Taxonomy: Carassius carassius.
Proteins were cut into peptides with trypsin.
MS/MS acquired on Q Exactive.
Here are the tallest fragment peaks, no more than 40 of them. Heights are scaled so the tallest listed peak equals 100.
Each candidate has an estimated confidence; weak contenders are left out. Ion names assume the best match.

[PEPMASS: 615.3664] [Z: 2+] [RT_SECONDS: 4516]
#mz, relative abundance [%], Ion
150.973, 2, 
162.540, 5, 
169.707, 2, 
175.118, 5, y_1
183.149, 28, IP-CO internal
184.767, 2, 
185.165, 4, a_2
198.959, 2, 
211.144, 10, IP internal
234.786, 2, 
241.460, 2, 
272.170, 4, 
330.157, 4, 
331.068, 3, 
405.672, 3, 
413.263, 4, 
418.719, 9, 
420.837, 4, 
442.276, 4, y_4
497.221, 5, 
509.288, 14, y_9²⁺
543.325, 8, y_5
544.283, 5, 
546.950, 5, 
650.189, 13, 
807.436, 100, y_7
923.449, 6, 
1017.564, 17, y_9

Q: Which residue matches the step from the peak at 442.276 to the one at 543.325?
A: The gap is 101.049, which matches threonine (T), residue mass 101.048.

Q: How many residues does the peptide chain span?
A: 11 residues long.

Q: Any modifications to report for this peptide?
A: No, there is none to report.

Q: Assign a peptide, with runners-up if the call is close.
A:
1) VIPITYTPAVR	0.99

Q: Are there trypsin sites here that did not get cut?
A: No missed sites.

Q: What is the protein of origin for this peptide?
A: Heat shock protein beta-11 (hspb9l, A0A6P6M1U4, Carassius auratus), residues 174 to 184.

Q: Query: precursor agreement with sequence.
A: +0.2 ppm, based on a calculated m/z of 615.3663.